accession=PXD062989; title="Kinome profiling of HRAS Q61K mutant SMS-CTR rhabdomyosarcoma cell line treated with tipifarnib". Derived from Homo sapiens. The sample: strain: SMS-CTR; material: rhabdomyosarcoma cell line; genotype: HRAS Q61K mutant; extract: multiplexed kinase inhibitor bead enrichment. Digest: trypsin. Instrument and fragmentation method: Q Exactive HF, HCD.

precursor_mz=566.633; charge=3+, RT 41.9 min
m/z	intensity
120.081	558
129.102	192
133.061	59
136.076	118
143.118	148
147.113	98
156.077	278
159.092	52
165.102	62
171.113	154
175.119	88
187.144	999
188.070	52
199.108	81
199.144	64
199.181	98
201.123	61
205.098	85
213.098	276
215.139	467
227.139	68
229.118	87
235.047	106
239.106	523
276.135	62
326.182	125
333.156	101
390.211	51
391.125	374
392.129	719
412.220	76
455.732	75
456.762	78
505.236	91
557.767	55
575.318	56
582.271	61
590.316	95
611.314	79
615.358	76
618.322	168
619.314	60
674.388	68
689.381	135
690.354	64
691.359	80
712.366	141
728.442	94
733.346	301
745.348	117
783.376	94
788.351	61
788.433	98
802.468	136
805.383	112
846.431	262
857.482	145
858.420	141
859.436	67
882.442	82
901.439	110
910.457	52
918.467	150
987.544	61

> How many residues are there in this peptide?
16 amino acid residues.

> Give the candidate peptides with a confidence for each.
KTFPTVNPTTGEVIGH - high, 99%

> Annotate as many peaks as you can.
120.081	Imm-F
156.077	y1
213.098	y2
326.182	y3
455.732	y9(2+)
575.318	b5
611.314	y6
674.388	b6
712.366	y7
788.433	b7
910.457	y9